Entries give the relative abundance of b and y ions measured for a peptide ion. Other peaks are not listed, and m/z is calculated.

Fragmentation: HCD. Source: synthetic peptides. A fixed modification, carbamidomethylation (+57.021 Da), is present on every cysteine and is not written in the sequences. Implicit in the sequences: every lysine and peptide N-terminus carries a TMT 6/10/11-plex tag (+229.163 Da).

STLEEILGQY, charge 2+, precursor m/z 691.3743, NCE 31
* ion 182.081: 3 y1
* ion 310.140: 4 y2
* ion 367.161: 3 y3
* ion 418.250: 2 b2
* ion 480.245: 2 y4
* ion 531.334: 7 b3
* ion 660.377: 14 b4
* ion 789.419: 100 b5
* ion 902.503: 90 b6
* ion 1015.587: 32 b7
* ion 1072.609: 16 b8
* ion 1200.667: 2 b9

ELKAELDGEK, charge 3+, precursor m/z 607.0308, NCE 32
* ion 359.213: 13 b1
* ion 376.276: 16 y1
* ion 415.281: 7 b3++
* ion 450.800: 12 b4++
* ion 472.297: 5 b2
* ion 505.318: 3 y2
* ion 515.321: 41 b5++
* ion 562.340: 63 y3
* ion 571.863: 15 b6++
* ion 629.376: 100 b7++
* ion 657.887: 7 b8++
* ion 674.398: 5 y8++
* ion 677.367: 17 y4
* ion 722.408: 11 b9++
* ion 730.940: 20 y9++
* ion 790.451: 18 y5
* ion 919.493: 5 y6
* ion 990.531: 9 y7
* ion 1029.635: 2 b5
* ion 1257.745: 3 b7

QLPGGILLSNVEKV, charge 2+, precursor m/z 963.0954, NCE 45
* ion 358.229: 100 b1
* ion 471.313: 26 b2
* ion 475.344: 11 y2
* ion 568.366: 1 b3
* ion 604.387: 9 y3
* ion 625.387: 3 b4
* ion 682.409: 9 b5
* ion 703.455: 4 y4
* ion 795.493: 7 b6
* ion 817.498: 2 y5
* ion 904.530: 5 y6
* ion 908.577: 4 b7
* ion 1017.614: 2 y7
* ion 1021.661: 1 b8
* ion 1130.698: 1 y8

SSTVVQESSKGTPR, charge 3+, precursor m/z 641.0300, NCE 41
* ion 175.119: 24 y1
* ion 272.172: 27 y2
* ion 317.202: 22 b1
* ion 373.219: 5 y3
* ion 394.253: 3 y5++
* ion 404.234: 16 b2
* ion 430.241: 11 y4
* ion 437.769: 5 y6++
* ion 481.285: 32 y7++
* ion 505.282: 68 b3
* ion 545.806: 3 y8++
* ion 604.350: 100 b4
* ion 609.836: 8 y9++
* ion 659.370: 14 y10++
* ion 703.419: 48 b5
* ion 708.904: 6 y11++
* ion 746.425: 8 b10++
* ion 759.428: 8 y12++
* ion 774.935: 11 b11++
* ion 787.499: 3 y5
* ion 802.944: 16 y13++
* ion 825.459: 10 b12++
* ion 831.477: 19 b6
* ion 873.986: 21 b13++
* ion 960.520: 13 b7
* ion 961.563: 17 y7
* ion 1047.552: 6 b8
* ion 1090.605: 14 y8
* ion 1134.584: 3 b9
* ion 1218.664: 19 y9
* ion 1317.732: 17 y10
* ion 1416.801: 3 y11

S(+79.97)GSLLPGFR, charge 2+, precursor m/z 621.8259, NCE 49
* ion 175.119: 100 y1
* ion 322.187: 9 y2
* ion 379.209: 8 y3
* ion 397.169: 8 b1
* ion 454.190: 2 b2
* ion 476.262: 78 y4
* ion 541.222: 8 b3
* ion 589.346: 14 y5
* ion 654.306: 6 b4
* ion 702.430: 6 y6
* ion 767.390: 2 b5
* ion 789.462: 3 y7
* ion 846.483: 10 y8

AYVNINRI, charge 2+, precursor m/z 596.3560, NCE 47
* ion 132.102: 3 y1
* ion 288.203: 10 y2
* ion 301.207: 61 b1
* ion 402.246: 13 y3
* ion 464.271: 100 b2
* ion 515.330: 3 y4
* ion 530.809: 1 b7++
* ion 563.339: 62 b3
* ion 629.373: 5 y5
* ion 677.382: 85 b4
* ion 728.441: 5 y6
* ion 790.466: 6 b5
* ion 891.505: 4 y7